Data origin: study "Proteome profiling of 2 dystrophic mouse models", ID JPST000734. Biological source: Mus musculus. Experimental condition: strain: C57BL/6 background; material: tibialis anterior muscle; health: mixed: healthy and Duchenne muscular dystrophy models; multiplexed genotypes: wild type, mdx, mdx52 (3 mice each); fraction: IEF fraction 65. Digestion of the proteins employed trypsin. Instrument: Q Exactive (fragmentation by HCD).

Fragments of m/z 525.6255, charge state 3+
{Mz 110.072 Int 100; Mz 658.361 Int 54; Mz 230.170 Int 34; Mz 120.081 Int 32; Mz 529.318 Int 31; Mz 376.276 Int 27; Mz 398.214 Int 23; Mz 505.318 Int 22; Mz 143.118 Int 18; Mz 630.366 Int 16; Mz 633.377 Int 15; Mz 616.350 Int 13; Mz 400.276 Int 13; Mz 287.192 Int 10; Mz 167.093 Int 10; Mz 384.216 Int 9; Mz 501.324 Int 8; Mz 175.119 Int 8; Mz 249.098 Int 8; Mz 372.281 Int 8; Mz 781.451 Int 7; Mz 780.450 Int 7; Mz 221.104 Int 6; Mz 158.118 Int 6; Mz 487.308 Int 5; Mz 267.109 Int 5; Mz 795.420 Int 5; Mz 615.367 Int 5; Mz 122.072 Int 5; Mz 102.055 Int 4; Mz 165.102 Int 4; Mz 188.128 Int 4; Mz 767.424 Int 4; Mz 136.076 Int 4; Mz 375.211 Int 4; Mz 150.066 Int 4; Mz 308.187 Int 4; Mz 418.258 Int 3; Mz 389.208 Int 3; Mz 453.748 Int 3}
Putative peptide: [+229.1629]-GLEEHFQEK[+229.1629]
Certainty: 99%
Other possibilities: none in contention
Mods: a TMT 6/10/11-plex tag on the N-terminus and a TMT 6/10/11-plex tag on K9
Chemical formula: C65[13C]8H113N15[15N]2O21
Theoretical neutral mass: 1573.8506 Da
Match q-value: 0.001
Protein: Alpha-protein kinase 2 (Alpk2, Q91ZB0)
Assignments: {"imm(E)": 102.055, "imm(H)": 110.072, "imm(F)": 120.081, "cleaved tag": 230.170, "int EH-H2O": 249.098, "int EH": 267.109, "b1": 287.192, "y3-H2O^2": 308.187, "a2": 372.281, "y1": 376.276, "b5-H2O^2": 389.208, "b5^2": 398.214, "b2": 400.276, "y2-H2O": 487.308, "a3": 501.324, "y2": 505.318, "b3": 529.318, "y3-H2O": 615.367, "y3-NH3": 616.350, "a4": 630.366, "y3": 633.377, "b4": 658.361, "a5": 767.424, "y4": 780.450, "b5": 795.420}